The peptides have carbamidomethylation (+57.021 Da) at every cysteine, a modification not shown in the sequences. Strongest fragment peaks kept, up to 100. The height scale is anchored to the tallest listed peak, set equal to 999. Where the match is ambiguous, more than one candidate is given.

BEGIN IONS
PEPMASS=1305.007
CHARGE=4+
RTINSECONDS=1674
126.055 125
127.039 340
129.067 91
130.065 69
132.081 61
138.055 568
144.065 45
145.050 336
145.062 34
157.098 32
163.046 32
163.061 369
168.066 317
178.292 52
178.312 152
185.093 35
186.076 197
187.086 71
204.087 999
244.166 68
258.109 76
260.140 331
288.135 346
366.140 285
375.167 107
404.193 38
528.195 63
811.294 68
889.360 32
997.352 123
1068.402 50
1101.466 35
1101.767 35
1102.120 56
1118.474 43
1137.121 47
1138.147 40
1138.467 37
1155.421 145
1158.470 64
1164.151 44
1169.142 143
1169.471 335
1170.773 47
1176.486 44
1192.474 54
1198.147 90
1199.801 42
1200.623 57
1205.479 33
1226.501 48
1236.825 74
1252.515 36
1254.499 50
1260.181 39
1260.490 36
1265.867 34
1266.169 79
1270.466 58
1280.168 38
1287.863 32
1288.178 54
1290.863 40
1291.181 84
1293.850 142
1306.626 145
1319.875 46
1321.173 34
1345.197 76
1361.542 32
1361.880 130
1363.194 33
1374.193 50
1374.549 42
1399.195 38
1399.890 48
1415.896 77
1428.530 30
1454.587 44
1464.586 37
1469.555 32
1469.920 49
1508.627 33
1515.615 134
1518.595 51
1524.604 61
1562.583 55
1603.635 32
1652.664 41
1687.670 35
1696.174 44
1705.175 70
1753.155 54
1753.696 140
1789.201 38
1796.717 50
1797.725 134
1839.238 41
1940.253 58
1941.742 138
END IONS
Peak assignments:
244.166: y2
404.193: y3
811.294: y6
997.352: y8
1068.402: y9
1155.421: y10
1270.466: y11
1562.583: y13
1192.474: y30^3+
288.135: b2
375.167: b3
1176.486: b10
1158.470: b10-H2O
1374.549: b12-NH3
1252.515: b21-H2O^2+
260.140: a2
138.055: HexNAc fragment oxonium
144.065: HexNAc fragment oxonium
168.066: HexNAc-2H2O oxonium
186.076: HexNAc-H2O oxonium
204.087: HexNAc oxonium
366.140: HexHexNAc oxonium
528.195: Hex2HexNAc oxonium
1293.850: Y1^3+
1361.542: Y2^3+
1469.555: Y4^3+
1940.253: Y1^2+
129.067: int. AG
157.098: int. SP-CO
185.093: int. SP
258.109: int. AGE
1361.880: Y2^3+ 13C
What it could be:
1. TWSPPFESEDSQKHN(+1540.53)QSEYEDSAGECCSCPK 90%
Molecular formula: C209H314N44O105S3 | Explained intensity: 48% | Cleavages seen: 12 of 30 | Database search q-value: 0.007 | Precursor neutral mass: 5215.999 Da

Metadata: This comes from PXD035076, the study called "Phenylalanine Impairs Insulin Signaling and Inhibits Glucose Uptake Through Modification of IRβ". Origin (species): Homo sapiens. Recorded for this sample: strain: HepG2; material: cells; genotype: ectopic expression of FLAG-tagged insulin receptor; extract: anti-FLAG immunoprecipitation of insulin receptor, on-bead trypsin digest. Proteolysis was carried out with trypsin. Instrument used: Orbitrap Fusion Lumos. Fragmentation used: HCD.